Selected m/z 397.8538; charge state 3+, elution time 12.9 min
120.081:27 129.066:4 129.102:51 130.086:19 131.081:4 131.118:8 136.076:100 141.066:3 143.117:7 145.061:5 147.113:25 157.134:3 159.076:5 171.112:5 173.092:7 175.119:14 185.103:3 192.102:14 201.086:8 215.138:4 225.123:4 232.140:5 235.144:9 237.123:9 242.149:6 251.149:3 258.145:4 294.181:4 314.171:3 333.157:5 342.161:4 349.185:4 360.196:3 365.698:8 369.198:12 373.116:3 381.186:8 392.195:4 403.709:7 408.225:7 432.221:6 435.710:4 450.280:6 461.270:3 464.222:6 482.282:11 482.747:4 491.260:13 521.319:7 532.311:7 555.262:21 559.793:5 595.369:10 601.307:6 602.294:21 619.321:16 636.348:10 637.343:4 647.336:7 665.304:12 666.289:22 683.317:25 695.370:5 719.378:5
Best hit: YTGSM[+15.9949]DAFRK
Probability correct: 99%
PTMs: oxidation on M5
Chemical formula: C51H78N14O17S
Calculated mass: 1190.5390 Da
Share of listed intensity explained: 46%
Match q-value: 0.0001
Order taken from the database: Y1-T2, F8-R9
Peak assignments:
120.081: immonium F
129.102: y1-H2O+
130.086: y1-NH3+
136.076: immonium Y
147.113: y1+
237.123: a2+
360.196: y6-CH4SO++
392.195: y6++
403.709: y7-CH4SO++
432.221: y8-CH4SO++
435.710: y7++
450.280: y3+
464.222: y8++
521.319: y4+
619.321: y5-NH3+
636.348: y5+
719.378: y6-CH4SO+

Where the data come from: In terms of species, the sample is from Arabidopsis thaliana. The study examines how Rubisco large subunit (RbcL) in Arabidopsis is processed at its N-terminus by chloroplast aminopeptidases (MetAP1C, AMPP2) and the acetyltransferase GNAT7. It asks how disrupting this pathway affects Rubisco assembly, stimulation and stability. This dataset is a quantitative proteome analysis related to AMPP2. The proteins underwent trypsin digestion. Instrument: Orbitrap Exploris 480 (fragmentation by HCD).